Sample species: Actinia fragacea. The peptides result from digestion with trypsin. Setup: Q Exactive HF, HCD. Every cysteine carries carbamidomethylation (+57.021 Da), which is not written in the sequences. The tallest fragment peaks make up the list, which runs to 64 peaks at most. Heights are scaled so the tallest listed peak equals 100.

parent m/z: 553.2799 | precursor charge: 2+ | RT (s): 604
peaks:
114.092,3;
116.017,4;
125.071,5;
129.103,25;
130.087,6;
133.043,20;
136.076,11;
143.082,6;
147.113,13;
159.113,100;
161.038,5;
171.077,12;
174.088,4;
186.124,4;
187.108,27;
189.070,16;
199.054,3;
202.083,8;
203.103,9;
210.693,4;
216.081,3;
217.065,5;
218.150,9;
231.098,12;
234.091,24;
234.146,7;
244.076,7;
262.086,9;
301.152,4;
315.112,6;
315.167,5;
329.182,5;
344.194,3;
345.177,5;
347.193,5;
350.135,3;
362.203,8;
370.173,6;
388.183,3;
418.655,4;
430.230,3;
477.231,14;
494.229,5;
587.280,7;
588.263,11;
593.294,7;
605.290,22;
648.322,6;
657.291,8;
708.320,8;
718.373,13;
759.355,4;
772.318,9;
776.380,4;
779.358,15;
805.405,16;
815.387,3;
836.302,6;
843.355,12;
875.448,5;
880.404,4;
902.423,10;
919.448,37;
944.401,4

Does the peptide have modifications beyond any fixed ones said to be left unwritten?
No, nothing to report.

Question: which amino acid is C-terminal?
That is lysine (K).

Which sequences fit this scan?
SVNSIQDQSK
Confidence: 0.99

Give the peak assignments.
- y1, 147.113
- y2, 234.146
- y3, 362.203
- y4, 477.231
- y5, 605.290
- y6, 718.373
- y7, 805.405
- y8, 919.448
- b2, 187.108
- b3, 301.152
- b4, 388.183
- y1-18, 129.103
- y1-17, 130.087
- y3-18, 344.194
- y3-17, 345.177
- y5-18, 587.280
- y5-17, 588.263
- y8-17, 902.423
- b4-18, 370.173
- a2, 159.113
- internal NS-28, 174.088
- internal NS, 202.083
- internal NSI, 315.167
- internal SIQ, 329.182
Probably co-isolated: CTADYM[+15.9949]EAK, charge 2, m/z 552.72; its peaks: y2 218.150, b2 262.086, y3 347.193, y4 494.229, y5 657.291, y6 772.318, y7 843.355, y8 944.401